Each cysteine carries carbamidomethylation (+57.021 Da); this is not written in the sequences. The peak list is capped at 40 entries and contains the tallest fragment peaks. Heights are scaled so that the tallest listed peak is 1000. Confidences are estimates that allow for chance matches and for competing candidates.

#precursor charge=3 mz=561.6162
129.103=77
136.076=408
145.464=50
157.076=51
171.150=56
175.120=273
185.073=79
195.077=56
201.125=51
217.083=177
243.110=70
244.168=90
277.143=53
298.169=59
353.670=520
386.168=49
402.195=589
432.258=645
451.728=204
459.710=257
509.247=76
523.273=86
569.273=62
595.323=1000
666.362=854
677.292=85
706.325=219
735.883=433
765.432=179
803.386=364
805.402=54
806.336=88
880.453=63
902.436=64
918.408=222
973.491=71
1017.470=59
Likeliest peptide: DPHRPAEDVAYSVAR
Conf.: confident, 99%
Could also be: n/a
Mods: none
Share of listed intensity explained: 72%
Bond coverage: 8 of 14
Precursor neutral mass: 1681.827 Da
Residues the ladder does not order: H3-E7, S12-A14
Ions assigned:
imm Y: 136.08
y1: 175.12
b2-H2O: 195.08
y5²⁺: 298.17
b7²⁺: 402.20
y4: 432.26
b8²⁺: 459.71
b9²⁺: 509.25
y14³⁺: 523.27
y5: 595.32
y6: 666.36
y13²⁺: 735.88
y7: 765.43
b7: 803.39
y8: 880.45
b8: 918.41
b9: 1017.47

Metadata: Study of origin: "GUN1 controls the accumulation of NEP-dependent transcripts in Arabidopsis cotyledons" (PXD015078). Source species: Arabidopsis thaliana. The digestion used trypsin. Note that the instrument was Q Exactive.